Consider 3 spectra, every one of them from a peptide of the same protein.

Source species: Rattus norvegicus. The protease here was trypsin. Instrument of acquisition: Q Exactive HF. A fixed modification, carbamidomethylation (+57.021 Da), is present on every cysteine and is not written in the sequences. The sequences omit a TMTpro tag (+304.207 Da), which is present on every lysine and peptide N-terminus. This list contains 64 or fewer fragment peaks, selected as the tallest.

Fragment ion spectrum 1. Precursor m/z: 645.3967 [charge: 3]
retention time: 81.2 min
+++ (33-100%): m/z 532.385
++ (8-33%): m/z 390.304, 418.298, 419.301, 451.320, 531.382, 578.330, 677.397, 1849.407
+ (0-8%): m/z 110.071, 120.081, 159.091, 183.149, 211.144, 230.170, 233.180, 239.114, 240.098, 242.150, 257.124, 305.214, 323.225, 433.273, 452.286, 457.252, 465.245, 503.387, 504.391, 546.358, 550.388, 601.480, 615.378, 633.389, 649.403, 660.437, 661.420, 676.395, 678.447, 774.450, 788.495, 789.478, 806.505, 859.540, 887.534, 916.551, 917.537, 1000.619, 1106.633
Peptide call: CLVPLLQQQVK
Confidence: 0.99
Other contenders: none
Explained peaks: 677.397 b3, 451.320 y1, 578.330 b2, 550.388 y2, 887.534 b5, 305.214 intact tag, 465.245 b1, 678.447 y3, 649.403 a3, 1000.619 b6, 806.505 y4, 789.478 y4-17, 774.450 b4, 661.420 y3-17, 452.286 internal PLLQ, 788.495 y4-18, 859.540 a5, 917.537 y5-17, 660.437 y3-18

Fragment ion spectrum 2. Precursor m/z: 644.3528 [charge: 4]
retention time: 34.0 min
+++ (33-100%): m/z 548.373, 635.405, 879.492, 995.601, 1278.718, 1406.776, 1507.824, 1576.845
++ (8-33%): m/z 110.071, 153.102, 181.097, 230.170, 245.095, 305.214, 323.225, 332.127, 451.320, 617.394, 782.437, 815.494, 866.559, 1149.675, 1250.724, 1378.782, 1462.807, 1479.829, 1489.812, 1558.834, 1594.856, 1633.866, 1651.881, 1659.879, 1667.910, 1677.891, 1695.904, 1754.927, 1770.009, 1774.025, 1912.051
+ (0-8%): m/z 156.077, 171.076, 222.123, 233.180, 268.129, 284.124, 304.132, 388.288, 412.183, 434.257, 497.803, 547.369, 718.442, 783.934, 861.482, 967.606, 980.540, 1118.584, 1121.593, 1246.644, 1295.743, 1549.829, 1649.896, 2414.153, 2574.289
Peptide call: EKEPGEQTSTPM[+15.9949]SPK
Confidence: 0.99
Other contenders: none
Explained peaks: 548.373 y2, 1278.718 b6, 995.601 b3, 1406.776 b7, 879.492 y5, 635.405 y3, 1507.824 b8, 1576.845 b9-18, 451.320 y1, 1677.891 b10-18, 245.095 internal PM[+15.9949], 815.494 y5-64, 1594.856 b9, 1149.675 b5, 1489.812 b8-18, 1667.910 a10, 1695.904 b10, 617.394 y3-18, 782.437 y4, 332.127 internal PM[+15.9949]S, 1378.782 a7, 1479.829 a8, 866.559 b2, 1250.724 a6, 305.214 intact tag, 718.442 y4-64, 861.482 y5-18, 284.124 internal EPG, 967.606 a3, 434.257 b1, 412.183 internal PGEQ, 980.540 y6

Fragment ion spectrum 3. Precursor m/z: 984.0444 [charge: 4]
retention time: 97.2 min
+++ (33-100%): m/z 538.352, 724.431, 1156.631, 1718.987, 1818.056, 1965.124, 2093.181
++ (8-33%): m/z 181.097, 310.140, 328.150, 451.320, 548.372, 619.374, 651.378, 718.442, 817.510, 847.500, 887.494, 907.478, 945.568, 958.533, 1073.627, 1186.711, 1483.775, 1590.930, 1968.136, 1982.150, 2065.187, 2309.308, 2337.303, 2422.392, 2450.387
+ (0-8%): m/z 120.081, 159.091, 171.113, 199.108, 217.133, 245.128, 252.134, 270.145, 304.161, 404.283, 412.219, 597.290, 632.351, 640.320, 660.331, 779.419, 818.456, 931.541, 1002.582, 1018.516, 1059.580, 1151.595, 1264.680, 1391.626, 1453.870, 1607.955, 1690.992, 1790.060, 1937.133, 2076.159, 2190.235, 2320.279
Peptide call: VTNVVQQLPAVHQVFQPFLPTEPTAYWSK
Confidence: 0.99
Other contenders: none
Explained peaks: 2093.181 b16, 724.431 y3, 1156.631 y7, 538.352 y2, 1818.056 b14, 1965.124 b15, 1718.987 b13, 2337.303 b18, 817.510 b5, 1186.711 b8, 2450.387 b19, 718.442 b4, 887.494 y4, 1483.775 y10, 1073.627 b7, 451.320 y1, 181.097 internal PT-18, 1590.930 b12, 2065.187 a16, 310.140 internal PTE-18, 945.568 b6, 2422.392 a19, 619.374 b3, 2309.308 a18, 328.150 internal PTE, 958.533 y5, 217.133 internal PF-28, 2076.159 b16-17, 245.128 internal PF, 159.091 imm W, 404.283 b1, 1453.870 b11, 252.134 internal PTA-18, 199.108 internal PT, 270.145 internal PTA, 1937.133 a15, 1690.992 a13, 597.290 internal PTEPTA, 120.081 imm F, 2190.235 b17, 1790.060 a14, 171.113 internal AV, 2320.279 b18-17, 1059.580 y6, 632.351 internal PAVHQV

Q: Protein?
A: Huntingtin (Htt, P51111).